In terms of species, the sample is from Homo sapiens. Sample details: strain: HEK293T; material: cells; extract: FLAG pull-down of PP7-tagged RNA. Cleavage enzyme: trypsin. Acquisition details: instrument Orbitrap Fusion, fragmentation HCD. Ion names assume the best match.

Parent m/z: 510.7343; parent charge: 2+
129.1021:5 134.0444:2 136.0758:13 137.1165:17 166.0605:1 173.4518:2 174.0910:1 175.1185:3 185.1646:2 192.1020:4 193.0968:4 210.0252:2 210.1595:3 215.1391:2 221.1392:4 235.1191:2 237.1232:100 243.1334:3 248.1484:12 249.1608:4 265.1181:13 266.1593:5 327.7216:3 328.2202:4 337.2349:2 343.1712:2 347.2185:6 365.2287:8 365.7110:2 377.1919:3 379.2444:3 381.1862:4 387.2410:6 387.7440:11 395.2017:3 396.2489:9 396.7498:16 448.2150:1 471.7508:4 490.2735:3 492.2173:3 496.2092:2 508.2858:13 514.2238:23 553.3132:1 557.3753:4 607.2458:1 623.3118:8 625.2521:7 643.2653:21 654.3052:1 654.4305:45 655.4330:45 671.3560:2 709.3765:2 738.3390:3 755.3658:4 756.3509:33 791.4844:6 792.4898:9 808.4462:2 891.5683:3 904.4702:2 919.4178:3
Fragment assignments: y1 = 134.0444, Imm-Y = 136.0758, IE-CO internal = 215.1391, a2 = 237.1232, IE internal = 243.1334, EK(+8.01)-H2O internal = 248.1484, b2 = 265.1181, EK(+8.01) internal = 266.1593, EK(+8.01)E-H2O internal = 377.1919, IEK(+8.01) internal = 379.2444, K(+8.01)ED internal = 381.1862, EK(+8.01)E internal = 395.2017, y4-H2O = 496.2092, IEK(+8.01)E internal = 508.2858, y4 = 514.2238, y5-H2O = 625.2521, y5 = 643.2653, y6-H2O = 738.3390, b6-NH3 = 755.3658, y6 = 756.3509, y7 = 919.4178
Sequence: TYIEK(+8.01)EDD
Posterior probability: 0.99
Mods: a heavy SILAC label on K5 | Calculated mass: 1019.4539 Da | Mass error: +0.2 ppm | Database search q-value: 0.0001 | From protein: Nuclear speckle splicing regulatory protein 1 (NSRP1, Q9H0G5) | Position in protein: 551-558 | Species: Homo sapiens | Order taken from the database: K5-D7